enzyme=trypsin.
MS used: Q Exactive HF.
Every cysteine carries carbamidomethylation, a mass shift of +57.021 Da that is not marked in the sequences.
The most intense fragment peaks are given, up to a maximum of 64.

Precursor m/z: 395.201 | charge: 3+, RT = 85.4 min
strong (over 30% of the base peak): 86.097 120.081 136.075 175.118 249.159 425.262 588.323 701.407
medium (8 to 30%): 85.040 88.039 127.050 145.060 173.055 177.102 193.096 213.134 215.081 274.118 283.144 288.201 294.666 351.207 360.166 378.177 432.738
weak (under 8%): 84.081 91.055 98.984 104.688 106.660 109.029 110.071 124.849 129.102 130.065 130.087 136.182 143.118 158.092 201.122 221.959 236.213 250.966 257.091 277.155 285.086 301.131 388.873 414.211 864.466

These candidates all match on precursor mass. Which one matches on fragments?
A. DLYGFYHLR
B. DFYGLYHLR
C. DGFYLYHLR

Select C (DGFYLYHLR).

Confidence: high, 99%
Matched peaks:
L/I immonium: 86.097
a(1): 88.039
H immonium: 110.071
F immonium: 120.081
Y immonium: 136.075
a(2): 145.060
y(1)-NH3: 158.092
b(2): 173.055
y(1): 175.118
y(3)++: 213.134
int YL-CO: 249.159
int YL: 277.155
y(2): 288.201
y(4)++: 294.666
y(5)++: 351.207
int LYH: 414.211
y(3): 425.262
y(6)++: 432.738
y(4): 588.323
y(5): 701.407
y(6): 864.466